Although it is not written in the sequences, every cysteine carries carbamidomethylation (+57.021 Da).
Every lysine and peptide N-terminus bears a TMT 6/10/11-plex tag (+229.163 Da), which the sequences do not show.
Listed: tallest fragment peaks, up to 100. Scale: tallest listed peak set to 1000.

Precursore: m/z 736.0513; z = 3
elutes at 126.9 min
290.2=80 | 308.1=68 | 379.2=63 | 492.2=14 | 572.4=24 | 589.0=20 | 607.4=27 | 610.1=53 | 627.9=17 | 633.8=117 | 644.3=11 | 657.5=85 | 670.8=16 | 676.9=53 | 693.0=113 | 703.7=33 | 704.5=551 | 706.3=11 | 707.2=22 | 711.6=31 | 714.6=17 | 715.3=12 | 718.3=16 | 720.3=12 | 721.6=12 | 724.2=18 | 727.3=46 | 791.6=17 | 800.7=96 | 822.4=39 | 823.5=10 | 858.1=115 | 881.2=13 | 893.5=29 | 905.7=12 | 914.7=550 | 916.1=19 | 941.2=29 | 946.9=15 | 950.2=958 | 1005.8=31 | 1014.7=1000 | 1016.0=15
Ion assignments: 1014.7 b17^2+, 950.2 b16^2+, 914.7 b15^2+, 858.1 b14^2+, 693.0 b11^2+, 800.7 b13^2+, 657.5 b10^2+, 290.2 y2-18, 308.1 y2, 379.2 y3, 822.4 y7, 1005.8 b17-18^2+, 941.2 b16-18^2+, 893.5 y8, 607.4 y5, 823.5 y7 13C
Suggested sequence: QLIIVHGPPEASQDLAEC
Posterior probability: 90%
Matched intensity: 73%; Protein: Cleavage and polyadenylation specificity factor subunit 2 (CPSF2, Q9P2I0); Protein positions: 560-577; Species: Homo sapiens; Termini: one end was not made by the enzyme; Stretches of unproven order: Q1-E10, S12-Q13

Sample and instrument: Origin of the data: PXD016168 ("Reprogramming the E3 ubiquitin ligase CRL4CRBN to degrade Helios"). Derived from Homo sapiens. Sample conditions: run type: fraction series; strain: Jurkat; material: cells; health: T-cell acute lymphoblastic leukemia cell line; time: 4 hours; tmt channels: vehicle (DMSO) x3, ALV1 1 µM, ALV2 1 µM; fraction: 14. Enzyme: trypsin. Fragmentation by CID; spectra measured on Orbitrap Fusion Lumos. Low-resolution MS/MS; allow 0.5 m/z on fragment masses.